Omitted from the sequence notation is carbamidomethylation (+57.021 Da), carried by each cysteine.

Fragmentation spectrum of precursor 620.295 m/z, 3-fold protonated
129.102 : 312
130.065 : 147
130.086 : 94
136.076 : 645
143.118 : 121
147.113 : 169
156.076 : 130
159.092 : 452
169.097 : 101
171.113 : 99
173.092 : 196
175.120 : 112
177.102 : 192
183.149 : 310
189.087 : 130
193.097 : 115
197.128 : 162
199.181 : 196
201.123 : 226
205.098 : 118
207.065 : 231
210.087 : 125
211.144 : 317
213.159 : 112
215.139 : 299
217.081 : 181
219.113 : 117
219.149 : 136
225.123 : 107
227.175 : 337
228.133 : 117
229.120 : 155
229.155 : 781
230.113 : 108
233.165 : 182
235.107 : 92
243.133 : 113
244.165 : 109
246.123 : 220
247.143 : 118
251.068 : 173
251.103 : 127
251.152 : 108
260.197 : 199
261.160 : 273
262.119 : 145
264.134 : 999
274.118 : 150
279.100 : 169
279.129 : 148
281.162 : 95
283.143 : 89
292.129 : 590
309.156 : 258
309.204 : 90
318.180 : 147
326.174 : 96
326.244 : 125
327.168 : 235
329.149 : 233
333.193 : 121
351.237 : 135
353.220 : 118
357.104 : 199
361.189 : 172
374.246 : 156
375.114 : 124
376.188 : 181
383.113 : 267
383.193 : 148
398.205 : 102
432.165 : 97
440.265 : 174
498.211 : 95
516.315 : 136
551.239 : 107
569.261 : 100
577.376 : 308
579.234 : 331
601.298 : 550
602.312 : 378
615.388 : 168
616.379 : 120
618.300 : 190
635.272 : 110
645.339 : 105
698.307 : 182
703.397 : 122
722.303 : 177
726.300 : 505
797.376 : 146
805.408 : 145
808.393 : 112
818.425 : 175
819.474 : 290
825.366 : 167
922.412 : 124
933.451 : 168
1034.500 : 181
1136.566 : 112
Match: RDCFFVTDDSLDQLK
Probability correct: 90%
Modifications: only the fixed ones
Chemical formula: C80H123N21O28S
Theoretical neutral mass: 1857.8567 Da
Intensity explained: 15%
Neutral mass: 1857.863 Da
Annotated peaks: 129.10 (y1-H2O); 130.09 (y1-NH3); 147.11 (y1); 260.20 (y2); 432.17 (b3); 551.24 (a4); 579.23 (b4); 698.31 (a5); 703.40 (y6); 726.30 (b5); 797.38 (a6); 818.43 (y7); 825.37 (b6); 933.45 (y8); 1034.50 (y9)

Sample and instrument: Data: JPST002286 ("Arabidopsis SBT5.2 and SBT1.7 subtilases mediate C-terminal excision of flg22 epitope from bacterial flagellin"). Sample details: organism: Arabidopsis thaliana; strain: Columbia; material: leaf apoplastic fluid; genotype: wild type; extract: Lys-C/trypsin digest. Proteins were proteolysed with trypsin. The spectra come from Q Exactive, and fragmentation was by HCD.